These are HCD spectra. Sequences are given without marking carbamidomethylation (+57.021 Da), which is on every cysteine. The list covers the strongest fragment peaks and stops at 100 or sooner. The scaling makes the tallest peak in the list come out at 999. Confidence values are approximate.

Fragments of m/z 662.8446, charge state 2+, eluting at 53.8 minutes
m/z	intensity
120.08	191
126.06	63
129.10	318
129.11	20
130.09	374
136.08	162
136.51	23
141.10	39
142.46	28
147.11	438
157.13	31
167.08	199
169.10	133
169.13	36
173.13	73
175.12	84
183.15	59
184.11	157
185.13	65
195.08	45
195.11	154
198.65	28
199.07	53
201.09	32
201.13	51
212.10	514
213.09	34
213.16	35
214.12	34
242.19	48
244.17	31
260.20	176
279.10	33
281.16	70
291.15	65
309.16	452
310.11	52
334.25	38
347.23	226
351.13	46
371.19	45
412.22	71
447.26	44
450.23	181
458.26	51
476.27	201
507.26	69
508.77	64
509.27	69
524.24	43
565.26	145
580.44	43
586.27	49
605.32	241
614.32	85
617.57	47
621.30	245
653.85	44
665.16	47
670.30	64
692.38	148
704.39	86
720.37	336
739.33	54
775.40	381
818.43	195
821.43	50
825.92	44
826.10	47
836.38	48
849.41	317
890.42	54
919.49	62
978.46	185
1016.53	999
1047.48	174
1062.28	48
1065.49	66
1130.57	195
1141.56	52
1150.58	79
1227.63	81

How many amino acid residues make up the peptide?
12 amino acid residues.

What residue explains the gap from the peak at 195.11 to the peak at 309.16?
A difference of 114.05 is observed; it matches asparagine (N), residue mass 114.04.

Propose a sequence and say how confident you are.
PPNPTNVEESLK (prob. 0.99)

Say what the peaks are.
{"y_1 +K": 147.11, "y_2 +L": 260.20, "y_3 +S": 347.23, "y_4 +E": 476.27, "y_5 +E": 605.32, "y_6 +V": 704.39, "y_7 +N": 818.43, "y_8 +T": 919.49, "y_9 +P": 1016.53, "y_9++": 508.77, "y_10 +N": 1130.57, "y_11 +P": 1227.63, "y_11++": 614.32, "b_2 +PP": 195.11, "b_3 +N": 309.16, "b_5 +PT": 507.26, "b_6 +N": 621.30, "b_7 +V": 720.37, "b_8 +E": 849.41, "b_9 +E": 978.46, "b_10 +S": 1065.49, "y_1-H2O": 129.10, "y_1-NH3": 130.09, "y_2-H2O": 242.19, "y_4-H2O": 458.26, "b_3-H2O": 291.15, "b_10-H2O": 1047.48, "a_3": 281.16, "a_7": 692.38, "SL-CO internal": 173.13, "PN-CO internal": 184.11, "SL internal": 201.13, "PN internal": 212.10, "NV internal": 214.12, "PTNV internal": 412.22, "y_9++ isotope": 509.27}

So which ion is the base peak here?
m/z 1016.53 corresponds to y_9, i.e. the last 9 residues (PTNVEESLK), charge 1+.

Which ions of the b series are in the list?
b2, b3, b5, b6, b7, b8, b9 and b10.

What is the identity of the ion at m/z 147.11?
Peak m/z 147.11 -> y_1: the last residue (K), charge 1+.